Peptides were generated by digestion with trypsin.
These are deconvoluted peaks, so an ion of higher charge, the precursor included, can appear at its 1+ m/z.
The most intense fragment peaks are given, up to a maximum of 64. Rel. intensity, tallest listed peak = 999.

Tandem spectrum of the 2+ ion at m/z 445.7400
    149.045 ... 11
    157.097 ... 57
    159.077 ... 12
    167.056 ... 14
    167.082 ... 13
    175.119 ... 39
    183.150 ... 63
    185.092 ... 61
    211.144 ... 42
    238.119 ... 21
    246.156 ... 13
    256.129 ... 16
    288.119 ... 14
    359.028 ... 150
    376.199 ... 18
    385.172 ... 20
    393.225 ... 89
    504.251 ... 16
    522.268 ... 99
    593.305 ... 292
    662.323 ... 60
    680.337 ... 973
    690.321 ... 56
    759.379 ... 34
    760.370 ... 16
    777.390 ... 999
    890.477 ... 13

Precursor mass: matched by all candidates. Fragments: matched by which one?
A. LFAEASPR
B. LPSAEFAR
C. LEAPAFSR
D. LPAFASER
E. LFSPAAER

Answer: B
Matched b and y ion counts: 2 for A, 8 for B, 2 for C, 4 for D and 2 for E.

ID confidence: very high, 99%
Peak identities: 777.390 = y_7; 680.337 = y_6; 593.305 = y_5; 522.268 = y_4; 393.225 = y_3; 183.150 = a_2; 185.092 = int(PS); 662.323 = y_6-H2O; 157.097 = int(PS-CO); 211.144 = b_2; 175.119 = y_1; 759.379 = y_7-H2O; 238.119 = int(PSA-H2O); 385.172 = int(PSAE); 376.199 = y_3-NH3; 760.370 = y_7-NH3; 256.129 = int(PSA); 288.119 = int(SAE); 167.082 = int(PS-H2O); 890.477 = precursor; 246.156 = y_2; 159.077 = int(SA)